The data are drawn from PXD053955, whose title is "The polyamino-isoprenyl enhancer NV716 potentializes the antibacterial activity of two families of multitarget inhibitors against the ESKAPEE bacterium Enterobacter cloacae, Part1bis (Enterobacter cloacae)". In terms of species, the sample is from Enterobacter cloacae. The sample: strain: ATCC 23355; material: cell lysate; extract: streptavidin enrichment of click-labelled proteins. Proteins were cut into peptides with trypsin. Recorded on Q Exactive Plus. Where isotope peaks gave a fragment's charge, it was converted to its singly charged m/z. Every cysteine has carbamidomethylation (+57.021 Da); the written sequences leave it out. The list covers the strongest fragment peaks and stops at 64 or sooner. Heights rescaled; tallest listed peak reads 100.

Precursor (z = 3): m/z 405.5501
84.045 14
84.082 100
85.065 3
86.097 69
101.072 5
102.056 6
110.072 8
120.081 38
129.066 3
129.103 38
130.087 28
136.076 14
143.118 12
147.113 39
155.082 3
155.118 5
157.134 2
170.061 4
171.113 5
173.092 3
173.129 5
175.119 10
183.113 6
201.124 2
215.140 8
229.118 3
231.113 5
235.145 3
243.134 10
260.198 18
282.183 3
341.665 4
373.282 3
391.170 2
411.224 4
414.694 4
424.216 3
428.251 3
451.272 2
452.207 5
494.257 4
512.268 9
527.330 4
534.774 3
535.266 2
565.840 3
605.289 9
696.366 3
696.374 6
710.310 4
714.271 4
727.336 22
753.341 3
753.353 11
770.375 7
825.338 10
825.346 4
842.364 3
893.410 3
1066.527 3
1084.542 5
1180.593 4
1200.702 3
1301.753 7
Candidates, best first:
1. KAVEFQDILK, carrying an aluminium ion in place of three protons (+23.958 Da) at an undetermined site - probable
Measured neutral mass: 1213.628 Da
Peak identities:
84.045 14 Imm-Q-NH3
84.082 100 Imm-K-NH3
85.065 3 ?
86.097 69 Imm-L/I
101.072 5 Imm-Q
102.056 6 ?
110.072 8 ?
120.081 38 Imm-F
129.066 3 ?
129.103 38 y1-H2O
130.087 28 y1-NH3
136.076 14 ?
143.118 12 internal AV-CO
147.113 39 y1
155.082 3 ?
155.118 5 ?
157.134 2 ?
170.061 4 ?
171.113 5 internal AV
173.092 3 ?
173.129 5 ?
175.119 10 ?
183.113 6 b2-NH3
201.124 2 internal DI-CO
215.140 8 ?
229.118 3 internal DI
231.113 5 ?
235.145 3 ?
243.134 10 ?
260.198 18 y2
282.183 3 b3-NH3
341.665 4 ?
373.282 3 y3
391.170 2 ?
411.224 4 ?
414.694 4 ?
424.216 3 a4
428.251 3 ?
451.272 2 ?
452.207 5 b4
494.257 4 ?
512.268 9 ?
527.330 4 ?
534.774 3 b9++
535.266 2 y9-NH3++
565.840 3 ?
605.289 9 ?
696.366 3 ?
696.374 6 ?
710.310 4 b6-NH3
714.271 4 ?
727.336 22 b6
753.341 3 ?
753.353 11 ?
770.375 7 ?
825.338 10 b7-NH3
825.346 4 ?
842.364 3 b7
893.410 3 ?
1066.527 3 ?
1084.542 5 ?
1180.593 4 ?
1200.702 3 ?
1301.753 7 ?